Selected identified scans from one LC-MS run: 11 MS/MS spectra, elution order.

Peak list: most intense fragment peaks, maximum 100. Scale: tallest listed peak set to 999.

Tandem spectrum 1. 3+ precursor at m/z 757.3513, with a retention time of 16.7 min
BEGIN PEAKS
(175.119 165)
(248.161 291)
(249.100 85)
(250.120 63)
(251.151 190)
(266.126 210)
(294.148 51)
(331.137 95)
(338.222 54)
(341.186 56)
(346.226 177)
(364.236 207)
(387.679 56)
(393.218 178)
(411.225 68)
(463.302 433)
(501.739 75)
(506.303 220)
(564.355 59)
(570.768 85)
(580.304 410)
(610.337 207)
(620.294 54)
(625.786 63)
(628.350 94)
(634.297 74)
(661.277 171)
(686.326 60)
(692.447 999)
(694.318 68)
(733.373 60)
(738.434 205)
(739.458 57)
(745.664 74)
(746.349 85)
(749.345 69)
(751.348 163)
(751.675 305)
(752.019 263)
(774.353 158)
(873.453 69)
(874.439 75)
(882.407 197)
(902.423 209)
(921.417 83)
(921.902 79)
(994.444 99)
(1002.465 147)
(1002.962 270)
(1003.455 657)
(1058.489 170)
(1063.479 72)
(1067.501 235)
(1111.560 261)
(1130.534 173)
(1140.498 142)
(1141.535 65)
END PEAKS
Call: HQEEHIVEQHTESSSTYTK, probability 99%
Mass error: +3.2 ppm
Bonds covered: 11 of 18
Explained peaks: y2 248.161, y3 411.225, y6 686.326, y8 902.423, y9 1003.455, y10 1140.498, y10^2 570.768, y17^2 1002.962, b2 266.126, b5 661.277, b5^2 331.137, b6 774.353, b6^2 387.679, b8 1002.465, b8^2 501.739, b9 1130.534, b10^2 634.297, b12^2 749.345, y3-H2O 393.218, y17-NH3^2 994.444, y18-NH3^2 1058.489, b2-NH3 249.100, b10-NH3^2 625.786, b16-H2O^2 921.417, b16-NH3^2 921.902, precursor-H2O^3 751.348, precursor-NH3^3 751.675, internal HI 251.151

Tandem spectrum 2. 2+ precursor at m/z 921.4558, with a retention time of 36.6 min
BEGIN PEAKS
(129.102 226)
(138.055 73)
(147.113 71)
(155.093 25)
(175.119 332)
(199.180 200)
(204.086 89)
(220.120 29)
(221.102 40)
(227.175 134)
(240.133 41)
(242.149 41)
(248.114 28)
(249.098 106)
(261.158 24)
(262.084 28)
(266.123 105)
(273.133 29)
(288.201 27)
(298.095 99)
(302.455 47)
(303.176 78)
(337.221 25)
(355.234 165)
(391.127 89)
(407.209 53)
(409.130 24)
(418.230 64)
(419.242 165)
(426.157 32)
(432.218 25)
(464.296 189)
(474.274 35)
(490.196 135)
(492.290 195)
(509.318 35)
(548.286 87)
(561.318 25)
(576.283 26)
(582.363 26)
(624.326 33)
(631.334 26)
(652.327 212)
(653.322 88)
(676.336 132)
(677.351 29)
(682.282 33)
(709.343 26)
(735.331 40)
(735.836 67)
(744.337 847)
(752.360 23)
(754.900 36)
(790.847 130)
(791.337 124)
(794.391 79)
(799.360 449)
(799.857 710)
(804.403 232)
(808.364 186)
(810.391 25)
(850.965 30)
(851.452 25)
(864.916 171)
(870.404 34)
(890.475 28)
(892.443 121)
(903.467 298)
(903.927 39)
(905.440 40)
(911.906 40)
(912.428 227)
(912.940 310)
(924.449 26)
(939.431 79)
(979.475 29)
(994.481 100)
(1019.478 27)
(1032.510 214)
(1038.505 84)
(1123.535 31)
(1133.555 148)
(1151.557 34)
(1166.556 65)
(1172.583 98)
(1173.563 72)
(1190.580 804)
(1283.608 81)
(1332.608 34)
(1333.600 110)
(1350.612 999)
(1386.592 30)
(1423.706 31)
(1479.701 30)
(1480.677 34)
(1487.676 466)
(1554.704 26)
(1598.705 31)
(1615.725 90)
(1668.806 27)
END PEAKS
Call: IIQHC[Carbamidomethyl]GTEVQQEMLR, probability 99%
Mass error: +2.5 ppm
Bonds covered: 14 of 14
Explained peaks: y1 175.119, y2 288.201, y3 419.242, y4 548.286, y5 676.336, y6 804.403, y7 903.467, y8 1032.510, y9 1133.555, y10 1190.580, y11 1350.612, y12 1487.676, y12^2 744.337, y13 1615.725, y13^2 808.364, y14^2 864.916, b2 227.175, b3 355.234, b4 492.290, b5 652.327, b6 709.343, b7 810.391, b8 939.431, b9 1038.505, b10 1166.556, b13 1554.704, y10-H2O 1172.583, y10-NH3 1173.563, y11-H2O 1332.608, y11-NH3 1333.600, y12-H2O^2 735.331, y12-NH3^2 735.836, y13-NH3 1598.705, y13-H2O^2 799.360, y13-NH3^2 799.857, b3-H2O 337.221, b4-H2O 474.274, a2 199.180, a4 464.296, a5 624.326, precursor-NH3^2 912.940, internal IQ 242.149, internal QH 266.123, internal HC[Carbamidomethyl] 298.095, internal QHC[Carbamidomethyl] 426.157

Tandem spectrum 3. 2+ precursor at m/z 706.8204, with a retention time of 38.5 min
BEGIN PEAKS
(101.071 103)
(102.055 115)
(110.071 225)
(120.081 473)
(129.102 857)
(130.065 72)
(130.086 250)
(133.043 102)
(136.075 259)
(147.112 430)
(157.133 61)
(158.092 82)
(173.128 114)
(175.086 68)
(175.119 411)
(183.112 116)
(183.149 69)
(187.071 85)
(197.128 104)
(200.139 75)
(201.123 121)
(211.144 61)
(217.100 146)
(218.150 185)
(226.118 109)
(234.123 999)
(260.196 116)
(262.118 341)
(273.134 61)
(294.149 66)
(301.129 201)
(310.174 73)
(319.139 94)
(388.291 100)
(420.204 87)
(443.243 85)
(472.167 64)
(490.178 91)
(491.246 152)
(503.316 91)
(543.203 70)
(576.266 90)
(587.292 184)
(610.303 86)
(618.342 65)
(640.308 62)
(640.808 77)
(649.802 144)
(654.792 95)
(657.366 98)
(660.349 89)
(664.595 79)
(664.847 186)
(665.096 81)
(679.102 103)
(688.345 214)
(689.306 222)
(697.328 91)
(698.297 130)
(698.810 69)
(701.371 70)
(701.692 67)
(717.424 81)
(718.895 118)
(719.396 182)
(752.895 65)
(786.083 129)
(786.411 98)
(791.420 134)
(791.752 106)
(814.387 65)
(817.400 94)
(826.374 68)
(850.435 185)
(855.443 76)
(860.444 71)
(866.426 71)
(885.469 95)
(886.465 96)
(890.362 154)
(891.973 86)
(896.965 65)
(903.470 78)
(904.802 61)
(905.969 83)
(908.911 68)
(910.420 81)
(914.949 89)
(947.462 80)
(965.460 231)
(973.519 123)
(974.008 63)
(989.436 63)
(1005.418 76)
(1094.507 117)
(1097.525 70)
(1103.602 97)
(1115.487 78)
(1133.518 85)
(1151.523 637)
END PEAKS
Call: NFGEDMTDDKLK, probability 99%
Mass error: -1.9 ppm
Bonds covered: 11 of 11
Species: Nasonia vitripennis
Explained peaks: y1 147.112, y2 260.196, y3 388.291, y4 503.316, y5 618.342, y6 719.396, y7 850.435, y8 965.460, y9 1094.507, y10 1151.523, y10^2 576.266, y11^2 649.802, b2 262.118, b3 319.139, y1-H2O 129.102, y1-NH3 130.086, y10-H2O 1133.518, b3-H2O 301.129, a2 234.123, imm E 102.055, imm F 120.081

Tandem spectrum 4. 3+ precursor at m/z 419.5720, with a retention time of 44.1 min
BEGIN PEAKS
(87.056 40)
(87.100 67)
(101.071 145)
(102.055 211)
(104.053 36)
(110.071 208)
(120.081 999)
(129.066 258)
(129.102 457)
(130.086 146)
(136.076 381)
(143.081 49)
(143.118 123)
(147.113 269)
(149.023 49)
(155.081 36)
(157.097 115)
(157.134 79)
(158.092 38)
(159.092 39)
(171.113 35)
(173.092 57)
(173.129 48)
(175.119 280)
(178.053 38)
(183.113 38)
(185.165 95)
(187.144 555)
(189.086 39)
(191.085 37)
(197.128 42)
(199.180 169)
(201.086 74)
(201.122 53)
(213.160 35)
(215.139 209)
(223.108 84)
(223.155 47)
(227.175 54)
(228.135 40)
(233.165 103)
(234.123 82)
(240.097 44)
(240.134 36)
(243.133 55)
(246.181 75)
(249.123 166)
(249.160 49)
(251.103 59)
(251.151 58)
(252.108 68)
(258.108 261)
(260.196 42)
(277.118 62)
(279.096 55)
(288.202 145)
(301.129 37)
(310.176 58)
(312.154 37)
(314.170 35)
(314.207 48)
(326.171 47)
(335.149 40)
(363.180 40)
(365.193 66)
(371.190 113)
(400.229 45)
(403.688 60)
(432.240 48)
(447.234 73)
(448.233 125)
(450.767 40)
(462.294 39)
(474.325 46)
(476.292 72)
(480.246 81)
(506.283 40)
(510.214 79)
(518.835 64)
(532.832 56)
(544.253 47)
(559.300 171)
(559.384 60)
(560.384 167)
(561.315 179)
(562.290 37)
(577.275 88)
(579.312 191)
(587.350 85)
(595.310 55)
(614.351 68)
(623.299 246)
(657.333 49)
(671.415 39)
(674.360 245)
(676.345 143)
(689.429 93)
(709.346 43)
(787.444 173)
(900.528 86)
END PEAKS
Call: VGAELIINHYK, probability 99%
Mass error: +1.3 ppm
Bonds covered: 9 of 10
Species: Nasonia vitripennis
Explained peaks: y1 147.113, y2 310.176, y3 447.234, y5 674.360, y6 787.444, y7 900.528, y7^2 450.767, y10^2 579.312, b2 157.097, b3 228.135, y1-NH3 130.086, y4-NH3 544.253, y5-NH3 657.333, y8-H2O^2 506.283, a2 129.102, internal GAE-H2O 240.097, internal GAE 258.108, internal AEL 314.170, internal INH 365.193, internal GAEL 371.190, imm N 87.056, imm E 102.055, imm H 110.071, imm Y 136.076

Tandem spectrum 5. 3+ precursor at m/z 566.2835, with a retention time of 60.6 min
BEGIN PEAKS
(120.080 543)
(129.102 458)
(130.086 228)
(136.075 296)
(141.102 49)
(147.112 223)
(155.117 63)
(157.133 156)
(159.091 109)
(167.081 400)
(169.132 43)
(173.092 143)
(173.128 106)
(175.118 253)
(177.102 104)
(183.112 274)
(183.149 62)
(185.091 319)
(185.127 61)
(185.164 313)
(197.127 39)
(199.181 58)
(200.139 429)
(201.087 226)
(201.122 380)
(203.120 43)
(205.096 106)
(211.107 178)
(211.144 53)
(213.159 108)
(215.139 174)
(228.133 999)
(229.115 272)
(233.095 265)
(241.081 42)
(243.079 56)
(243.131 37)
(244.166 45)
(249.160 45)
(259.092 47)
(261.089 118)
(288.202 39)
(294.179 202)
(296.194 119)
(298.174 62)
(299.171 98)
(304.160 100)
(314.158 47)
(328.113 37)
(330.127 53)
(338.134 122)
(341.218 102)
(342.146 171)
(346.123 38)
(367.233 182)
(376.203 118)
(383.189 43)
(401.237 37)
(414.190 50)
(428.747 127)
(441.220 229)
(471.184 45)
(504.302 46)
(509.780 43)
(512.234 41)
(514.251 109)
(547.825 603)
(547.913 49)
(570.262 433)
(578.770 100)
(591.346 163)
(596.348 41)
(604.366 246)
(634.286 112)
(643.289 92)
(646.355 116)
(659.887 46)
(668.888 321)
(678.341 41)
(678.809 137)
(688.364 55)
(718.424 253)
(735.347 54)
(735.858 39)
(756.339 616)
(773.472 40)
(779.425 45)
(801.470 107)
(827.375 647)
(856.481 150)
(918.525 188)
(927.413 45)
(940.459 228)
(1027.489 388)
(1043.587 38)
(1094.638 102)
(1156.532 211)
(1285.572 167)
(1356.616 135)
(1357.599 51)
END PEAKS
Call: INLAEESLAWEHER, probability 99%
Mass error: +4.1 ppm
Bonds covered: 12 of 13
Species: Nasonia vitripennis
Explained peaks: y1 175.118, y2 304.160, y3 441.220, y4 570.262, y5 756.339, y6 827.375, y6^2 414.190, y7 940.459, y8 1027.489, y8^2 514.251, y9 1156.532, y9^2 578.770, y10 1285.572, y10^2 643.289, y11 1356.616, y11^2 678.809, y12^2 735.347, b2 228.133, b3 341.218, y10-H2O^2 634.286, b2-NH3 211.107, a2 200.139, internal NLA 299.171, internal EES-H2O 328.113, internal AEE 330.127, internal EES 346.123, imm W 159.091

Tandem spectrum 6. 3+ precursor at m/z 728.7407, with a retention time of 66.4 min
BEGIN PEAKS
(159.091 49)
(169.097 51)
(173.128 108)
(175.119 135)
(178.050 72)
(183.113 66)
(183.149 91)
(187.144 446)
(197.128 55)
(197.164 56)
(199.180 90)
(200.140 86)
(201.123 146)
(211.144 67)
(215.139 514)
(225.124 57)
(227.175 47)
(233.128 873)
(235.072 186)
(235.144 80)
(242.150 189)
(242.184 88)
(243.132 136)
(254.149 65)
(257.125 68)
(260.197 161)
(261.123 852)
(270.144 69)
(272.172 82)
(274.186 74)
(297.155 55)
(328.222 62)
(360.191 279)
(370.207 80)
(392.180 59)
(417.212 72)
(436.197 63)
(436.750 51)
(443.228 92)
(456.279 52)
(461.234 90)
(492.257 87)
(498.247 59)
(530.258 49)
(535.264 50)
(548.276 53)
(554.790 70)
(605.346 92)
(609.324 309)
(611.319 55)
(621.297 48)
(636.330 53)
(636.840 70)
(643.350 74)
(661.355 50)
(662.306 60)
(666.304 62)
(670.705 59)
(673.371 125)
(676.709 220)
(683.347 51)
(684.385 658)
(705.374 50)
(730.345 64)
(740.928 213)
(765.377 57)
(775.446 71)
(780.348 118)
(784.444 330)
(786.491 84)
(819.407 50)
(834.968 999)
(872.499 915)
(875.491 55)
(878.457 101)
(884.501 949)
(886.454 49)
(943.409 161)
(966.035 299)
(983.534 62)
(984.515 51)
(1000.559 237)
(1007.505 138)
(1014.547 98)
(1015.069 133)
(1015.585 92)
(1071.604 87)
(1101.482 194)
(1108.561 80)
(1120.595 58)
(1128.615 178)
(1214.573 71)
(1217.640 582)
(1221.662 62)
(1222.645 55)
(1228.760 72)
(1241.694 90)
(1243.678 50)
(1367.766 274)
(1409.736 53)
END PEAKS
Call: GVPYVTSLPAQGIDREQIIK, probability 99%
Mass error: +2.4 ppm
Bonds covered: 9 of 19
Species: Nasonia vitripennis
Explained peaks: y2 260.197, y3^2 187.144, y12 1367.766, y12^2 684.385, y13^2 740.928, y14^2 784.444, y15^2 834.968, y16^2 884.501, y17^2 966.035, y18^3 676.709, b3 254.149, b4 417.212, y14-H2O^2 775.446, y16-H2O^2 875.491, internal AQG 257.125, internal PAQ 297.155, internal VPY 360.191, internal AQGI 370.207, internal PYVTSL 661.355

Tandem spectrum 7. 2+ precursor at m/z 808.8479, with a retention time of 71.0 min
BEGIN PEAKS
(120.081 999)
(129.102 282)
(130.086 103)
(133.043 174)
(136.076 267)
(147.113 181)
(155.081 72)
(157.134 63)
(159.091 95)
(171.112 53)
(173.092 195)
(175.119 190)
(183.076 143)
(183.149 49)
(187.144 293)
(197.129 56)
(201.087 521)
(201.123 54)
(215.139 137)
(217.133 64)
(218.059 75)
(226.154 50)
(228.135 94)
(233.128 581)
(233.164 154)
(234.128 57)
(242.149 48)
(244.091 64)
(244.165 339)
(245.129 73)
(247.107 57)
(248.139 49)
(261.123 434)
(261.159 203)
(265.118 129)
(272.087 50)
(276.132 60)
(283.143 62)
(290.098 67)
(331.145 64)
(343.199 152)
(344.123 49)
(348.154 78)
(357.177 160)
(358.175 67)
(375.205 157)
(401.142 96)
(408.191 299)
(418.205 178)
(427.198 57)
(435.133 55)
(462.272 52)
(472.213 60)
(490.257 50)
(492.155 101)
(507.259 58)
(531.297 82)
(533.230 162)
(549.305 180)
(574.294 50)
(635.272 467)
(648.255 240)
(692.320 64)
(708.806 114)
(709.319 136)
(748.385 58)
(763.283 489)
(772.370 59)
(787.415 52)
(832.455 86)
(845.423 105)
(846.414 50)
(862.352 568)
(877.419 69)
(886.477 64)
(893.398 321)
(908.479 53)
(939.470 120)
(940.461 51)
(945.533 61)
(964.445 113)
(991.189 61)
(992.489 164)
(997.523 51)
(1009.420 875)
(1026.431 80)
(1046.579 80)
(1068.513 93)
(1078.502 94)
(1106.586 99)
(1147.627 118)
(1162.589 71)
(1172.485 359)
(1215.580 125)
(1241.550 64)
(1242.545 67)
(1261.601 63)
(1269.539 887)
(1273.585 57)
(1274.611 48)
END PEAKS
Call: EAFPYFVDDDNER, probability 99%
Mass error: +1.3 ppm
Bonds covered: 10 of 12
Species: Nasonia vitripennis
Explained peaks: y1 175.119, y3 418.205, y4 533.230, y5 648.255, y6 763.283, y7 862.352, y8 1009.420, y9 1172.485, y10 1269.539, y10^2 635.272, y11^2 708.806, b2 201.087, b3 348.154, b2-H2O 183.076, b4-H2O 427.198, a2 173.092, internal FP-CO 217.133, internal PY-CO 233.128, internal NE 244.091, internal FP 245.129, internal PY 261.123, internal FPY 408.191, internal PYFV 507.259, imm F 120.081, imm Y 136.076

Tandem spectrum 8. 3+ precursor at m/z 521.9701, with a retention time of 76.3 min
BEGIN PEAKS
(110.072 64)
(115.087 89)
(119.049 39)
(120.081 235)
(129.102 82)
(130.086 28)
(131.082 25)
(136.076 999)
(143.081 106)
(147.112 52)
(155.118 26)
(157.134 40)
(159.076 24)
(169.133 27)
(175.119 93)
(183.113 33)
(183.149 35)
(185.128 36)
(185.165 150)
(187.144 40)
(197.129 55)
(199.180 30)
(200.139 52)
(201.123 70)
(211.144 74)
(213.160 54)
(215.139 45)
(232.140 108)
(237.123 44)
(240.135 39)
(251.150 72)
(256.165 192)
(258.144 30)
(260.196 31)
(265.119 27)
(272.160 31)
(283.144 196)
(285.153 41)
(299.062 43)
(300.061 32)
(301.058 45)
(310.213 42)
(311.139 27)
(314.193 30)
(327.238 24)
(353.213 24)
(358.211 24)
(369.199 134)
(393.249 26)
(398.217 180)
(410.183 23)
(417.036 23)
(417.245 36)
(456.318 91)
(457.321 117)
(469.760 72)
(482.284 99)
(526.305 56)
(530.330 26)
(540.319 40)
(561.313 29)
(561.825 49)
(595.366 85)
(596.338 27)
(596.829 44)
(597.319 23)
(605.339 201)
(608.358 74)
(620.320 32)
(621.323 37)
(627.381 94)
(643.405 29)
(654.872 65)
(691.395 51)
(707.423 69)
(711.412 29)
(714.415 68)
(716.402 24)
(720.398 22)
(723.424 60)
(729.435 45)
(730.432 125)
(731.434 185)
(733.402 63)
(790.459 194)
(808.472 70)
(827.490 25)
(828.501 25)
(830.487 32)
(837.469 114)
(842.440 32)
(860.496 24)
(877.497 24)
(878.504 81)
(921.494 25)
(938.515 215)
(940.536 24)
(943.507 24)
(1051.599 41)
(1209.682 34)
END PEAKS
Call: AALVSAITNQLLHGR, probability 99%
Mass error: -0.5 ppm
Bonds covered: 13 of 14
Explained peaks: y1 175.119, y2 232.140, y3 369.199, y4 482.284, y5 595.366, y6 723.424, y7 837.469, y8 938.515, y8^2 469.760, y9 1051.599, y9^2 526.305, y10^2 561.825, y11^2 605.339, y12^2 654.872, y13^2 711.412, b2 143.081, b3 256.165, y8-NH3 921.494, y11-H2O^2 596.338, y11-NH3^2 596.829, a2 115.087, internal VSA-H2O 240.135, internal VSA 258.144, internal SAI 272.160, imm H 110.072

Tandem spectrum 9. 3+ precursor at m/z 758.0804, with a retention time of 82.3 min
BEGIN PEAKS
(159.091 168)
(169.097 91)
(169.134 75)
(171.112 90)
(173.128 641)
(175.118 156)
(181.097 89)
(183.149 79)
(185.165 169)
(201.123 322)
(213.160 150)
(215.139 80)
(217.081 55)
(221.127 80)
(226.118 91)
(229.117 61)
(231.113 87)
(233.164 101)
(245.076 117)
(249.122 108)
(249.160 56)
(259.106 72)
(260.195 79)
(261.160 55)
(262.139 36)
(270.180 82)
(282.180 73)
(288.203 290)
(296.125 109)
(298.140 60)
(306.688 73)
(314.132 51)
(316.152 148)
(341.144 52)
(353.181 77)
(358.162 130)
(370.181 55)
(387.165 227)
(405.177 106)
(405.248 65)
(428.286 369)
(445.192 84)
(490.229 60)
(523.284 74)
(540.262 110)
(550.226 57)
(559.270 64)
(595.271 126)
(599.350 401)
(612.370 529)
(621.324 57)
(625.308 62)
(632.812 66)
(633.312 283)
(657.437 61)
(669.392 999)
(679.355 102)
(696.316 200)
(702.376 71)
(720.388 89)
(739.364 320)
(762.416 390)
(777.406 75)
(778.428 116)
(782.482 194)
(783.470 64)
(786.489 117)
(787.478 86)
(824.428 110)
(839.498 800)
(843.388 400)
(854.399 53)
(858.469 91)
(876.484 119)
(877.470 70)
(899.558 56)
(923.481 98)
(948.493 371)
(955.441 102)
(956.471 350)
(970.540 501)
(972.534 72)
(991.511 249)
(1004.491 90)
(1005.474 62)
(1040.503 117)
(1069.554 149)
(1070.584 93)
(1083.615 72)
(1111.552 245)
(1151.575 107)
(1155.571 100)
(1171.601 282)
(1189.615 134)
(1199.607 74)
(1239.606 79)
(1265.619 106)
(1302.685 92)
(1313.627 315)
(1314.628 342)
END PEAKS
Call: LVGYSTVGVDPTIMGIGPSPAIK, probability 99%
Mass error: +0.4 ppm
Bonds covered: 15 of 22
Species: Nasonia vitripennis
Explained peaks: y2 260.195, y4 428.286, y6 612.370, y6^2 306.688, y7 669.392, y8 782.482, y9 839.498, y10 970.540, y11 1083.615, b2 213.160, b3 270.180, b6 621.324, b7 720.388, b8 777.406, b9 876.484, b10 991.511, b12 1189.615, b13 1302.685, y5-H2O^2 249.160, b7-H2O 702.376, b9-H2O 858.469, b12-H2O 1171.601, a2 185.165, internal PAI 282.180, internal DPT-H2O 296.125, internal DPT 314.132, internal PSPA 353.181

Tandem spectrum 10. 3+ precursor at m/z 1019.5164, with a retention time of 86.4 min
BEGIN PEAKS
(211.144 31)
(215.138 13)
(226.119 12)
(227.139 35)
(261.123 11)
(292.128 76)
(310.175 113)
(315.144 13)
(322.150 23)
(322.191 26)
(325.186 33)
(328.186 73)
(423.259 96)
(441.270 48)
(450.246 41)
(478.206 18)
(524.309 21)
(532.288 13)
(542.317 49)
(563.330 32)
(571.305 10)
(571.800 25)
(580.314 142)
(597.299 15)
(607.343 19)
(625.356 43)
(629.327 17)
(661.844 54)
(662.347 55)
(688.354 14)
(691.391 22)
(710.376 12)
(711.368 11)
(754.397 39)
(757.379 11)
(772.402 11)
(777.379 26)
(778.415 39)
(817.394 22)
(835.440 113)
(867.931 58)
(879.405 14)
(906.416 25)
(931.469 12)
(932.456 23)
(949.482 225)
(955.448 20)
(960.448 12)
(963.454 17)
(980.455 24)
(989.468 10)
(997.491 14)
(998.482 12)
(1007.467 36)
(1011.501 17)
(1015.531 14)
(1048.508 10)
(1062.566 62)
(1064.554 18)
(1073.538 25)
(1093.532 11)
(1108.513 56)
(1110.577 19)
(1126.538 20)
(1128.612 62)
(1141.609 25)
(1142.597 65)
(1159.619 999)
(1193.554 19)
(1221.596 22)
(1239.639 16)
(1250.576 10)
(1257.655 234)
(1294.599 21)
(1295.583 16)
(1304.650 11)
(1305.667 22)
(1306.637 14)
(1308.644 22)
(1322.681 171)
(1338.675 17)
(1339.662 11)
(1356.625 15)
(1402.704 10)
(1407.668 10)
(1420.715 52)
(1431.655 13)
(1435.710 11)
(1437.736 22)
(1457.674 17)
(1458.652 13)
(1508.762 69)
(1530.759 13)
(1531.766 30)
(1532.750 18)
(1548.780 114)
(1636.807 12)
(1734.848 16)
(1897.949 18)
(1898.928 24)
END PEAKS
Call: [Acetyl]-ALTLTTEDKLEYQWYPINGSQIQFR, probability 99%
Mass error: -0.6 ppm
Bonds covered: 20 of 24
Explained peaks: y2 322.191, y3 450.246, y4 563.330, y5 691.391, y6 778.415, y7 835.440, y8 949.482, y9 1062.566, y10 1159.619, y10^2 580.314, y11 1322.681, y11^2 661.844, y12 1508.762, y13 1636.807, y21^2 1308.644, b2 227.139, b3 328.186, b4 441.270, b5 542.317, b7 772.402, b9 1015.531, b10 1128.612, b11 1257.655, b11^2 629.327, b12 1420.715, b13 1548.780, b14 1734.848, b14^2 867.931, y8-H2O 931.469, y8-NH3 932.456, y10-H2O 1141.609, y10-NH3 1142.597, y10-H2O^2 571.305, y10-NH3^2 571.800, y11-NH3 1305.667, b3-H2O 310.175, b4-H2O 423.259, b5-H2O 524.309, b6-H2O 625.356, b7-H2O 754.397, b11-H2O 1239.639, b12-H2O 1402.704, b13-H2O 1530.759, b16-NH3^2 989.468, internal PI 211.144, internal LT 215.138, internal YP 261.123, internal YQ 292.128, internal QW 315.144, internal PIN 325.186, internal YQW 478.206, internal PINGSQ 597.299, y11^2 isotope 662.347

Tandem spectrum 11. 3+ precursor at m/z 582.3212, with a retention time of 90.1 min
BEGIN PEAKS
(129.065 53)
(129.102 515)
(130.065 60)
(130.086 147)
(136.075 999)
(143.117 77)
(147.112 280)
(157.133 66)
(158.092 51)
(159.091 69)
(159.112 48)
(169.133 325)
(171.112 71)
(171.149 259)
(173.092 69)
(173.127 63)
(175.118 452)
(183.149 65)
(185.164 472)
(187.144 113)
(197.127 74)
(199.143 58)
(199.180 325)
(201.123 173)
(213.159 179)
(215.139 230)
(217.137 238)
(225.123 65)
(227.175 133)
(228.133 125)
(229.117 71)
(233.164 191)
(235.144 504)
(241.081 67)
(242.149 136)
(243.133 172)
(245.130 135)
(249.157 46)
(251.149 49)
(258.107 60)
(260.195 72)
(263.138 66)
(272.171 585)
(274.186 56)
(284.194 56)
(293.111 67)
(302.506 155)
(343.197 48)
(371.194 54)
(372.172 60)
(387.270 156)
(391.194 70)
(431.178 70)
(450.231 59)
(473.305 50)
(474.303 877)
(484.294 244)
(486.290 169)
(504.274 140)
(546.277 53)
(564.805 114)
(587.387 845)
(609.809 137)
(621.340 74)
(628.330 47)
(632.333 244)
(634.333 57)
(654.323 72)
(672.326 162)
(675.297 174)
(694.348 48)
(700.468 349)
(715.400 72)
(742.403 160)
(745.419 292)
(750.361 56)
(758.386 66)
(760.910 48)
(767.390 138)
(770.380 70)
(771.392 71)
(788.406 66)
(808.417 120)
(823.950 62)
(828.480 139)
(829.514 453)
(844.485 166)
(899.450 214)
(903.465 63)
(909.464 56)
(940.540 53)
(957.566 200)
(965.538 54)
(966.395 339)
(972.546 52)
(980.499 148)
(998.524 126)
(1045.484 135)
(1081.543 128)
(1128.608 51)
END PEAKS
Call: LMTAEELQELLSLVR, probability 99%
Mass error: -1.3 ppm
Bonds covered: 10 of 14
Explained peaks: y1 175.118, y2 274.186, y3 387.270, y4 474.303, y5 587.387, y6 700.468, y7 829.514, y8 957.566, b2 245.130, b6 675.297, b9 1045.484, y1-NH3 158.092, y8-NH3 940.540, y13-NH3^2 742.403, b7-H2O 770.380, a2 217.137, internal EEL 372.172, internal TAEE 431.178

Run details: Species sampled: Nasonia vitripennis. enzyme=trypsin. The mass spectrometer was Q Exactive HF.